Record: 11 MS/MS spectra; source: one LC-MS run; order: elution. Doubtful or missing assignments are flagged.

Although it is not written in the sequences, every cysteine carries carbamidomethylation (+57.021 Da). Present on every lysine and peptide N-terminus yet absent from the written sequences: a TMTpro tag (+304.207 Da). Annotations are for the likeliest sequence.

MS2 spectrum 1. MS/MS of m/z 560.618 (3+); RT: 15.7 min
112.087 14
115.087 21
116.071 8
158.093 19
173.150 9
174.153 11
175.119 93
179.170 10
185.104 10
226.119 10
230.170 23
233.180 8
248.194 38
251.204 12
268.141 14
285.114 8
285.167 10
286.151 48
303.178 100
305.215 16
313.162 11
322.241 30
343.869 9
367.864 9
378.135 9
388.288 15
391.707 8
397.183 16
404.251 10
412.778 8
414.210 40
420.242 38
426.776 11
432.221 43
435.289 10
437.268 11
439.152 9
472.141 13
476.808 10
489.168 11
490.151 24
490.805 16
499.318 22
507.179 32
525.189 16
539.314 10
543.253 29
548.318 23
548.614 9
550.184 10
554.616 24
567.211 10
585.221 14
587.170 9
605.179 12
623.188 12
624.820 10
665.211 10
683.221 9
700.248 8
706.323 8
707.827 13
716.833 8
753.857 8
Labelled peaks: 112.087 is imm R-NH3, 158.093 is y1-NH3, 175.119 is y1, 285.167 is y2-H2O, 286.151 is y2-NH3, 303.178 is y2, 305.215 is cleaved tag, 414.210 is y3-H2O, 420.242 is b1, 426.776 is b2²⁺, 432.221 is y3, 490.805 is b3²⁺, 539.314 is b4-H2O²⁺, 548.318 is b4²⁺, 554.616 is precursor-H2O³⁺, 567.211 is y4-H2O, 585.221 is y4, 624.820 is b5²⁺, 683.221 is y5-NH3, 700.248 is y5
Possible sequences:
#1 DKQDEEQR, carrying an aluminium ion in place of three protons (+23.958 Da) at an undetermined site	very likely

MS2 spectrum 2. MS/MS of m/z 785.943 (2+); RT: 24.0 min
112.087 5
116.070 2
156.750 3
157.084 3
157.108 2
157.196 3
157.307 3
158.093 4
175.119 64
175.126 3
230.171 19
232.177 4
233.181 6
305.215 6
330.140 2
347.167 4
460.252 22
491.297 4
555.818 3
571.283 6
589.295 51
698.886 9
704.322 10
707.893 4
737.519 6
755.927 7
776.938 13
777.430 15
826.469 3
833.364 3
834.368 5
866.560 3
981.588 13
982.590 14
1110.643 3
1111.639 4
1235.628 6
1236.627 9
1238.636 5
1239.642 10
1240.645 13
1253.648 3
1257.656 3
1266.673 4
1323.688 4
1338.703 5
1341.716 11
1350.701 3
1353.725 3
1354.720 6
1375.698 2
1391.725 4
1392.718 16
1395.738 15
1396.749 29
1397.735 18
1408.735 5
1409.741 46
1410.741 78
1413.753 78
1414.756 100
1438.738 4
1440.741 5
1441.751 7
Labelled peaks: 112.087 is imm R-NH3, 157.108 is y1-H2O, 158.093 is y1-NH3, 175.119 is y1, 305.215 is cleaved tag, 330.140 is y3-NH3, 347.167 is y3, 460.252 is y4, 555.818 is b4²⁺, 571.283 is y5-H2O, 589.295 is y5, 704.322 is y6, 737.519 is b1, 833.364 is y7, 834.368 is y7 13C, 866.560 is b2, 981.588 is b3, 982.590 is b3 13C
Possible sequences:
#1 KEDELGDR isolated at M+1	near certain

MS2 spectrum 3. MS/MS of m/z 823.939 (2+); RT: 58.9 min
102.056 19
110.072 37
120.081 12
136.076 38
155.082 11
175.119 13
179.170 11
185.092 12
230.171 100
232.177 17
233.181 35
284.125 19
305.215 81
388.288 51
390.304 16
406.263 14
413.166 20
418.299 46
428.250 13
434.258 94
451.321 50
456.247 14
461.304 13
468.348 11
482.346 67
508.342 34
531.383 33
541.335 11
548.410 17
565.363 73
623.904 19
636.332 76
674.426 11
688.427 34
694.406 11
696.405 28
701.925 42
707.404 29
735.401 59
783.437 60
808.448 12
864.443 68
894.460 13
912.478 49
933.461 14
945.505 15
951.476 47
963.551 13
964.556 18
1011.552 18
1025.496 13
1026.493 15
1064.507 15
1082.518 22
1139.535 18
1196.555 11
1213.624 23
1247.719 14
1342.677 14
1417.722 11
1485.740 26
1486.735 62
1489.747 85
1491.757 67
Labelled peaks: 102.056 is imm E, 305.215 is cleaved tag, 406.263 is a1, 434.258 is b1, 451.321 is y1, 508.342 is y2, 565.363 is y3, 636.332 is b2, 696.405 is y4, 707.404 is a3, 735.401 is b3, 783.437 is y5, 864.443 is b4, 912.478 is y6, 933.461 is b5-H2O, 951.476 is b5, 1011.552 is y7, 1064.507 is b6-H2O, 1082.518 is b6, 1139.535 is b7, 1196.555 is b8, 1213.624 is y8
Possible sequences:
#1 EW[+15.9949]VESMGGK	very likely

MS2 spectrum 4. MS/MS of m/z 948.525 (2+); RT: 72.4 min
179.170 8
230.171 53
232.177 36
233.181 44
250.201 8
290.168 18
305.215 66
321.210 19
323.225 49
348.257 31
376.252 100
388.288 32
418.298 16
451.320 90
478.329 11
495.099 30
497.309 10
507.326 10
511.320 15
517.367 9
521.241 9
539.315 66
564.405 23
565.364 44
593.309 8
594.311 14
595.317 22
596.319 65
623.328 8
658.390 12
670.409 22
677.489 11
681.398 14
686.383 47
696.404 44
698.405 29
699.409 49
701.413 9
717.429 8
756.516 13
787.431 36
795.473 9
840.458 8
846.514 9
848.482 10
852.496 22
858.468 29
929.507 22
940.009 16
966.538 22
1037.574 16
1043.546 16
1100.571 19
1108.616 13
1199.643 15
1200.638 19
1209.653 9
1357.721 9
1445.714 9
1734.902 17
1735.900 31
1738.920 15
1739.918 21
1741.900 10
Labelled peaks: 305.215 is cleaved tag, 348.257 is a1, 376.252 is b1, 451.320 is y1, 511.320 is a2, 539.315 is b2, 565.364 is y2, 658.390 is a3, 686.383 is b3, 696.404 is y3, 787.431 is b4, 795.473 is y4, 840.458 is b5-H2O, 852.496 is y5, 858.468 is b5, 929.507 is b6, 966.538 is y6, 1037.574 is y7, 1043.546 is b7, 1100.571 is b8, 1108.616 is y8, 1199.643 is b9, 1200.638 is b9 13C, 1209.653 is y9
Possible sequences:
#1 AYFTAANGVMNK isolated at M+1	near certain

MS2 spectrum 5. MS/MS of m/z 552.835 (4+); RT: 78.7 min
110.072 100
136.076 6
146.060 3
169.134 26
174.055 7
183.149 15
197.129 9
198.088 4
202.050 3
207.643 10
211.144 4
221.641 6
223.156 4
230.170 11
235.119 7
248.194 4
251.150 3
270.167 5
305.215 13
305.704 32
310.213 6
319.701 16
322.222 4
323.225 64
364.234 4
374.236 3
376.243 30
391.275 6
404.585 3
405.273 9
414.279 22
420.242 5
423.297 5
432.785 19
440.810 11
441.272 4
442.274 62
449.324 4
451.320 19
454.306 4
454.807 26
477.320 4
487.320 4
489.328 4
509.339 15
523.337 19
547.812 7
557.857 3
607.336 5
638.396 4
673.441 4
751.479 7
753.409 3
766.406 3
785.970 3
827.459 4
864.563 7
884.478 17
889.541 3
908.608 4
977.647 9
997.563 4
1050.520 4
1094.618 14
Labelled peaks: 110.072 is imm H, 169.134 is PV-CO internal, 183.149 is PL-CO internal, 197.129 is PV internal, 211.144 is PL internal, 221.641 is b1²⁺, 223.156 is LH-CO internal, 235.119 is HP internal, 251.150 is LH internal, 270.167 is b2²⁺, 305.215 is cleaved tag, 310.213 is PVL internal, 319.701 is b3²⁺, 364.234 is LLH internal, 376.243 is b4²⁺, 414.279 is a1, 423.297 is PVLL internal, 432.785 is b5²⁺, 442.274 is b1, 451.320 is y1, 477.320 is LLLH internal, 489.328 is b6²⁺, 547.812 is y7²⁺, 557.857 is b7²⁺, 607.336 is y8-H2O²⁺, 638.396 is b3, 673.441 is PVLLLH internal, 751.479 is b4, 753.409 is y3-NH3, 785.970 is y11²⁺, 827.459 is y4, 864.563 is b5, 884.478 is y5, 977.647 is b6, 997.563 is y6, 1094.618 is y7
Possible sequences:
#1 HPVLLLHPLGGW[+31.9898]TK	very likely

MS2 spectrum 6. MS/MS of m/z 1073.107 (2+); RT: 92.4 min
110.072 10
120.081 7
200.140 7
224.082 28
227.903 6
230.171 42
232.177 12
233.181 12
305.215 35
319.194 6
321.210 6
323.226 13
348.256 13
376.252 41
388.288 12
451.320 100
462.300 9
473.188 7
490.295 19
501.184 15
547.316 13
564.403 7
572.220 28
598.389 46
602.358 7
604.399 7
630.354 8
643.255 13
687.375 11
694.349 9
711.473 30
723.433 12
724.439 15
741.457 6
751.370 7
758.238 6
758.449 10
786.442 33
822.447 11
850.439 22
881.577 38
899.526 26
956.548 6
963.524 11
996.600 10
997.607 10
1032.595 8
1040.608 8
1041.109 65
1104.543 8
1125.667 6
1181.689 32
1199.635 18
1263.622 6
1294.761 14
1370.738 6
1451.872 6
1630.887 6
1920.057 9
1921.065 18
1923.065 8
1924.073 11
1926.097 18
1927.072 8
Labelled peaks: 120.081 is imm F, 305.215 is cleaved tag, 348.256 is a1, 376.252 is b1, 451.320 is y1, 462.300 is a2, 490.295 is b2, 547.316 is b3, 598.389 is y2, 630.354 is b4-CH4SO, 687.375 is b5-CH4SO, 694.349 is b4, 711.473 is y3, 751.370 is b5, 786.442 is b6-CH4SO, 822.447 is a6, 850.439 is b6, 881.577 is y5, 899.526 is b7-CH4SO, 956.548 is b8-CH4SO, 963.524 is b7, 996.600 is y6, 997.607 is y6 13C, 1040.608 is precursor-CH4SO²⁺, 1041.109 is precursor-CH4SO²⁺ 13C, 1181.689 is y8, 1199.635 is b10-CH4SO, 1263.622 is b10, 1294.761 is y9
Possible sequences:
#1 ANGM[+15.9949]GVIGQDGLLFK isolated at M+1	near certain

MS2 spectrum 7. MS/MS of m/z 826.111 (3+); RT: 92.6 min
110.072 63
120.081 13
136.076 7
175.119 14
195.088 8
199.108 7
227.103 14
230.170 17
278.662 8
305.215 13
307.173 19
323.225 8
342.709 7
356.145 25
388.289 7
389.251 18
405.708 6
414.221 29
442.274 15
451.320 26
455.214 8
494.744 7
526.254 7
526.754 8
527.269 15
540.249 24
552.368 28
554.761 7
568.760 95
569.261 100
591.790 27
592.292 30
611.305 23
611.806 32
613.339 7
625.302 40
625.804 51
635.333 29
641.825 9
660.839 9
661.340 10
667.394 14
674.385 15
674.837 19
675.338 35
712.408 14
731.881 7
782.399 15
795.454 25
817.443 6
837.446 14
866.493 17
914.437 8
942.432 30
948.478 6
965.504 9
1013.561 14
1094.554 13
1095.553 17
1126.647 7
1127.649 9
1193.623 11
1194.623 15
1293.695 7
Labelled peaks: 110.072 is imm H, 120.081 is imm F, 305.215 is cleaved tag, 451.320 is y1, 540.249 is b6²⁺, 552.368 is y2, 568.760 is b7²⁺, 569.261 is b7²⁺ 13C, 625.302 is b8²⁺, 625.804 is b8²⁺ 13C, 635.333 is b3, 667.394 is y3, 674.837 is b9²⁺, 675.338 is b9²⁺ 13C, 782.399 is b4, 795.454 is y5, 866.493 is y6, 914.437 is a5, 942.432 is b5, 1013.561 is y7, 1126.647 is y8, 1127.649 is y8 13C
Possible sequences:
#1 NTDFCHGLVIFAGADTK isolated at M+2	near certain

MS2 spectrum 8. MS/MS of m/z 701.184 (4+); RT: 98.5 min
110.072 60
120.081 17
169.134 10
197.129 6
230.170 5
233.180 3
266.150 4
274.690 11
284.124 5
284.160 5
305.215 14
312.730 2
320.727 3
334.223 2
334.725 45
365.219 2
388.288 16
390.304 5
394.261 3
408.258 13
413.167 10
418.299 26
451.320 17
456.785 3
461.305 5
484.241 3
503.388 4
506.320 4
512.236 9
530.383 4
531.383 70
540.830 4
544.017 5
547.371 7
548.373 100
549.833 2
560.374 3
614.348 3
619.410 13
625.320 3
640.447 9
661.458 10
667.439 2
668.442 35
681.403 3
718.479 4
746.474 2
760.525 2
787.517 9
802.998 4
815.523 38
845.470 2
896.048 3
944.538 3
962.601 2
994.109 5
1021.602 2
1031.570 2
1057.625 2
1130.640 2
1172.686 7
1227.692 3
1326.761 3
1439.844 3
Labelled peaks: 110.072 is imm H, 120.081 is imm F, 169.134 is PV-CO internal, 197.129 is PV internal, 266.150 is PVS-H2O internal, 274.690 is y2²⁺, 284.124 is PGE internal, 284.160 is PVS internal, 305.215 is cleaved tag, 334.725 is b3²⁺, 390.304 is a1, 408.258 is b4²⁺, 413.167 is PGEE internal, 418.299 is b1, 451.320 is y1, 456.785 is b5²⁺, 503.388 is a2, 506.320 is b6²⁺, 512.236 is PGEEV internal, 531.383 is b2, 540.830 is b7-H2O²⁺, 544.017 is b9³⁺, 548.373 is y2, 549.833 is b7²⁺, 619.410 is SVK internal, 625.320 is PGEEVI internal, 640.447 is a3, 661.458 is y3, 668.442 is b3, 681.403 is b13³⁺, 718.479 is VSVK internal, 760.525 is y4, 802.998 is y9²⁺, 896.048 is y11²⁺, 994.109 is y13²⁺, 1021.602 is b13²⁺, 1057.625 is y7-H2O, 1172.686 is y8
Possible sequences:
#1 LIHFPVSVKPGEEVIPK	near certain

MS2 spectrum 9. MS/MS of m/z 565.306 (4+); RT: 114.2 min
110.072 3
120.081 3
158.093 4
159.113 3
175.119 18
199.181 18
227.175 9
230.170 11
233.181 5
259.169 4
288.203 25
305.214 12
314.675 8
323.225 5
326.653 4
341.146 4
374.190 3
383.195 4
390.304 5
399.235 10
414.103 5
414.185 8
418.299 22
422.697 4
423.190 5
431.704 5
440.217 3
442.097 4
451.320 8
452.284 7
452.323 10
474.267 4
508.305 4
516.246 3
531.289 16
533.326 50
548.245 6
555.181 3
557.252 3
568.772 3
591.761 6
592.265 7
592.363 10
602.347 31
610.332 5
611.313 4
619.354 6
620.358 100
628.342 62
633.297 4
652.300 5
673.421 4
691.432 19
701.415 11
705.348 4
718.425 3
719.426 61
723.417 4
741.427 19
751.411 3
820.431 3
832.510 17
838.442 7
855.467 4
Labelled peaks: no ion series assigned
Possible sequences: none found

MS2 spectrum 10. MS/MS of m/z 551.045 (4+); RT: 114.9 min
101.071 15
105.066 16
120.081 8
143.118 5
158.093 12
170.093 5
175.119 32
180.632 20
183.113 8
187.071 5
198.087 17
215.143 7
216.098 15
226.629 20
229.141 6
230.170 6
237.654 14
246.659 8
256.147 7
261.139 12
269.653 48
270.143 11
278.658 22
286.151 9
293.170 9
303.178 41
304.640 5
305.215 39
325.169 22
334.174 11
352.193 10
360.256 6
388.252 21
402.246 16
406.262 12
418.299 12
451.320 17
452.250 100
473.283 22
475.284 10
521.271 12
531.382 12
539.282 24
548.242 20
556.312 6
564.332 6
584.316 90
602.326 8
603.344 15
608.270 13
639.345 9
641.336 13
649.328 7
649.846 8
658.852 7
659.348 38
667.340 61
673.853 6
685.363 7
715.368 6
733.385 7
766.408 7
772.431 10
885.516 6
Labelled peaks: no ion series assigned
Possible sequences: not identified

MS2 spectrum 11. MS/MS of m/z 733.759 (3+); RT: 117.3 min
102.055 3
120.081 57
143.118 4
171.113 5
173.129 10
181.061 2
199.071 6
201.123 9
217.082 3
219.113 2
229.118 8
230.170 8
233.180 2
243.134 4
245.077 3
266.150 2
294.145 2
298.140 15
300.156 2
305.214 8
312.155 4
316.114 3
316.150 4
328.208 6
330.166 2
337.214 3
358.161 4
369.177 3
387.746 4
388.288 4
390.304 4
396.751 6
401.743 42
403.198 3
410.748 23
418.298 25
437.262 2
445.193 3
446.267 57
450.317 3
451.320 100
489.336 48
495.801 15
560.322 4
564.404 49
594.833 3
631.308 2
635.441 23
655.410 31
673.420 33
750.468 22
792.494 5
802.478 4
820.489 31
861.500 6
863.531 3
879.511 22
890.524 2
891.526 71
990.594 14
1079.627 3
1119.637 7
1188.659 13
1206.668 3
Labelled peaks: 102.055 is imm E, 120.081 is imm F, 143.118 is AV-CO internal, 171.113 is AV internal, 173.129 is SI-CO internal, 199.071 is ES-H2O internal, 201.123 is SI internal, 217.082 is ES internal, 219.113 is FA internal, 229.118 is VE internal, 243.134 is IE internal, 245.077 is ED internal, 298.140 is VES-H2O internal, 300.156 is AVE internal, 305.214 is cleaved tag, 312.155 is ESI-H2O internal, 316.114 is EDA internal, 316.150 is VES internal, 330.166 is ESI internal, 358.161 is IED internal, 390.304 is a1, 403.198 is APSF internal, 418.298 is b1, 445.193 is SIED internal, 451.320 is y1, 489.336 is b2, 564.404 is y2, 631.308 is PSFAVE internal, 635.441 is y3, 655.410 is b4-H2O, 673.420 is b4, 750.468 is y4, 792.494 is a5, 802.478 is b5-H2O, 820.489 is b5, 861.500 is y5-H2O, 863.531 is a6, 879.511 is y5, 891.526 is b6, 990.594 is b7, 1079.627 is y7, 1119.637 is b8, 1188.659 is b9-H2O, 1206.668 is b9
Possible sequences:
#1 IAPSFAVESIEDALK isolated at M+1	near certain

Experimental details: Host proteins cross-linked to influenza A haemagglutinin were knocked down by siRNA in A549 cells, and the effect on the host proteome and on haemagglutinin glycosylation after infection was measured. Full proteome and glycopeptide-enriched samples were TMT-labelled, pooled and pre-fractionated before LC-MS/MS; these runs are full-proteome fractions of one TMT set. The peptides come from proteins digested with trypsin. Fragmentation = HCD.